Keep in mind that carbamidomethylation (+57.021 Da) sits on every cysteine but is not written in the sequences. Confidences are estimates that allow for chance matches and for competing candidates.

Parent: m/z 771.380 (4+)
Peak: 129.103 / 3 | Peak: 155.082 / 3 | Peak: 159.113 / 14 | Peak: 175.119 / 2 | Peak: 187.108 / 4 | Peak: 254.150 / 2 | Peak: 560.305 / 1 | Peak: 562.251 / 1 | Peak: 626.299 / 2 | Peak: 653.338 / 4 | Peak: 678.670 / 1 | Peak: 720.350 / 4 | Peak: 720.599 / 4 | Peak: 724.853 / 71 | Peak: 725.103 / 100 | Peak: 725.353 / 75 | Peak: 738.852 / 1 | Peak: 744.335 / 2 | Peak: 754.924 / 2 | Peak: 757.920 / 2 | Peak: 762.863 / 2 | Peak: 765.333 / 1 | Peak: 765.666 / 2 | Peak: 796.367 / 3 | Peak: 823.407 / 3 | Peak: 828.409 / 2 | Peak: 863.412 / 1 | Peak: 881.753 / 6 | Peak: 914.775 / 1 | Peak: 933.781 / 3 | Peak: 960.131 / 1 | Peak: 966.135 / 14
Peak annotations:
mz,ion
159.113,a2+
175.119,y1+
187.108,b2+
560.305,y9++
653.338,y11++
724.853,y26++++
725.103,y26++++ 13C
725.353,y26++++ 13C2
823.407,y14++
828.409,y22+++
863.412,y7+
881.753,y23+++
914.775,y24+++
933.781,y25+++
966.135,y26+++
What it could be:
1. SVPGVCGASQTHQKPQN(deam)GEKKEESLTER (0.75)
2. SVPGVCGASQTHQKPQ(deam)NGEKKEESLTER (0.05)
3. SVPGVCGASQTHQKPQNGEKKEESLTER isolated at M+1 (0.05)

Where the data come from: Sampled organism(s): Homo sapiens. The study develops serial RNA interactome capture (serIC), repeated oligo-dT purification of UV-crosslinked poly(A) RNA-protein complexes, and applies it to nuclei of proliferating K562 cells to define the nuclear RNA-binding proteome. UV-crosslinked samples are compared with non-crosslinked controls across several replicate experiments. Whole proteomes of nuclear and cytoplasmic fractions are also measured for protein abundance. The sample: strain: K562; material: nuclear fraction; extract: total protein; method: nanoLC-MS/MS Q Exactive Plus, data-dependent. Digest: trypsin. MS2 fragmentation method: HCD.